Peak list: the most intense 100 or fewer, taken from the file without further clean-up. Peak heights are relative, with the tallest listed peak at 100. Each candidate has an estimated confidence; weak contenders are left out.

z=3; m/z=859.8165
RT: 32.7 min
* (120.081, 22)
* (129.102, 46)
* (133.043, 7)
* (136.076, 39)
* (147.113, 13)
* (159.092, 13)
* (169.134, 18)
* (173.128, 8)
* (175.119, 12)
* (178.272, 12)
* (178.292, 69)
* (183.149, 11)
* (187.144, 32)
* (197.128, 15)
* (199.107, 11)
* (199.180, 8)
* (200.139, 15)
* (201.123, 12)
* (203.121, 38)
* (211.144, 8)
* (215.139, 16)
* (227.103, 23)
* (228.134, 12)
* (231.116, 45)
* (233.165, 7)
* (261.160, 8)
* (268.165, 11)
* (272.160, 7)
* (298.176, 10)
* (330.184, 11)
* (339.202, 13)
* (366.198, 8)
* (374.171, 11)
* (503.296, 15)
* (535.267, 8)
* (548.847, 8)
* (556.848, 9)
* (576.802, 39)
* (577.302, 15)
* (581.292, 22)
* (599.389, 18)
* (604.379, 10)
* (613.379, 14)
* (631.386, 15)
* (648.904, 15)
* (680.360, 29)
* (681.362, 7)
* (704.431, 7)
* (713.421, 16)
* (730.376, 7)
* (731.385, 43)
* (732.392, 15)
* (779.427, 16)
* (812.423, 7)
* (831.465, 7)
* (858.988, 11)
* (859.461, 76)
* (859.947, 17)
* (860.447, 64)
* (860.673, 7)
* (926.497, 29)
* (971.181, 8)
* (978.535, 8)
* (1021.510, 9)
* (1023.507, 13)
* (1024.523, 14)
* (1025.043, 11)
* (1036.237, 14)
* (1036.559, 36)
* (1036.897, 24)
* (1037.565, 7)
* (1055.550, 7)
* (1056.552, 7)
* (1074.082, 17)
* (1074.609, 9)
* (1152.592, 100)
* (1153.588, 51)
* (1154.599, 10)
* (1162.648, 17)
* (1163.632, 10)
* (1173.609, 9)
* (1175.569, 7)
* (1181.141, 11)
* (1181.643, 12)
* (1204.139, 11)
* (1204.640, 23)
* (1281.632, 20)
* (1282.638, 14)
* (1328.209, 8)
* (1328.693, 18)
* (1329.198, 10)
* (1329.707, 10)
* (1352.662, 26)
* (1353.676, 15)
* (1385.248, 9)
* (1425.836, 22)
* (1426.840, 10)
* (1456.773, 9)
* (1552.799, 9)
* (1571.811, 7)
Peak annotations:
y1: 147.11
y5: 581.29
y6: 680.36
y7: 779.43
y8: 926.50
y9: 1055.55
y10: 1152.59
y10(2+): 576.80
y11: 1281.63
y12: 1352.66
y14: 1552.80
y15(2+): 812.42
b4: 503.30
b5: 631.39
b10(2+): 556.85
b11(2+): 613.38
b12(2+): 648.90
b13: 1425.84
b13(2+): 713.42
y1-H2O: 129.10
y2-H2O: 200.14
y2-NH3: 201.12
b3-NH3: 339.20
b11-H2O(2+): 604.38
b13-H2O(2+): 704.43
internal LAS: 272.16
internal PEF: 374.17
immonium F: 120.08
y10(2+) iso1: 577.30
y6 iso1: 681.36
y9 iso1: 1056.55
y10 iso1: 1153.59
y10 iso2: 1154.60
y11 iso1: 1282.64
y12 iso1: 1353.68
b13 iso1: 1426.84
Best hit: KINFKPLLASLAEPEFVVTDFAK
Confidence in the match: 99%
Share of listed intensity explained: 39%
Bonds covered: 14 of 22
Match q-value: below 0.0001
Protein: Ubiquitin-like modifier-activating enzyme 1 Y (Uba1y, P31254)
Position in protein: 299-321
Taxon: Mus musculus
Probable co-eluting peptide: MVVPVAALFTPLKERPDLPPIQYEPVLC(cam)SR, charge 4, m/z 859.72; its peaks: y1 175.12, b2 231.12, b3 330.18, y4 535.27, y6 731.39, y13 1571.81

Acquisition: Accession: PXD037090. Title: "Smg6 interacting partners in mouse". Species of origin: Mus musculus. Recorded for this sample: material: chromatoid body from testis; genotype: control (Smg6 floxed, Ngn3-Cre negative); extract: DDX4 immunoprecipitation (chromatoid body isolation). Peptides were produced with trypsin as the protease. Spectra were acquired by HCD fragmentation; the instrument was LTQ Orbitrap Elite.